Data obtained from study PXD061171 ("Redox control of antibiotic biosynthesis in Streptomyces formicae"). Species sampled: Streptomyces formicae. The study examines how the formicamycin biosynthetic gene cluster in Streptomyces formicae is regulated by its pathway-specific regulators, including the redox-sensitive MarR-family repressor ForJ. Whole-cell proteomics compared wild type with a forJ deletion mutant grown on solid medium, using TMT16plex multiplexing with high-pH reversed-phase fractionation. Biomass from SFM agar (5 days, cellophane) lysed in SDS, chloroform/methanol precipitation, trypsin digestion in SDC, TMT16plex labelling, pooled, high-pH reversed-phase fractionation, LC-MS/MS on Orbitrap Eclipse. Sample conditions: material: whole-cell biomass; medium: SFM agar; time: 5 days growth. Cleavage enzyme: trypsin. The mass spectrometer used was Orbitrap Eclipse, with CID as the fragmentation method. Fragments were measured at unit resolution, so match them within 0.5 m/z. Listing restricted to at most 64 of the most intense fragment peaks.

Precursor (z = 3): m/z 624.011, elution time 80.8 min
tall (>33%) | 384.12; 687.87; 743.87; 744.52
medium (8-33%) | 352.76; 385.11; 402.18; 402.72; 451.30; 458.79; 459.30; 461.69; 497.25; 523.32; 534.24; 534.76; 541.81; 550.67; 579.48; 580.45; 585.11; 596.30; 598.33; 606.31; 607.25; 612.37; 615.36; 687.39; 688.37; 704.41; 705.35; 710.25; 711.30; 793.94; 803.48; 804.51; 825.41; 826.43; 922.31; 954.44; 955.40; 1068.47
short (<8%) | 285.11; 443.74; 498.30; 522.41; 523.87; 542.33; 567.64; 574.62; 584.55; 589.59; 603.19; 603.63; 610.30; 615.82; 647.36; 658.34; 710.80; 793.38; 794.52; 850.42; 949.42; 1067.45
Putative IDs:
* [TMTpro]-TQIGVLEDNVLVEH 99%
PTMs: a TMTpro tag on the N-terminus; Monoisotopic mass: 1869.0168 Da; Intensity explained: 36%; Cleavages seen: 10 of 13; Measured neutral mass: 1869.011 Da; Peptide ends: one end was not made by the enzyme; Stretches of unproven order: T1-I3, E13-H14
Matched peaks: 285.11 = y2, 384.12 = y3, 497.25 = y4, 596.30 = y5, 710.25 = y6, 825.41 = y7, 954.44 = y8, 1067.45 = y9, 534.76 = y9^2+, 612.37 = y11^2+, 647.36 = b3, 704.41 = b4, 803.48 = b5, 523.32 = b7^2+, 687.87 = b10^2+, 743.87 = b11^2+, 793.94 = b12^2+, 385.11 = y3 13C, 705.35 = b4 13C, 804.51 = b5 13C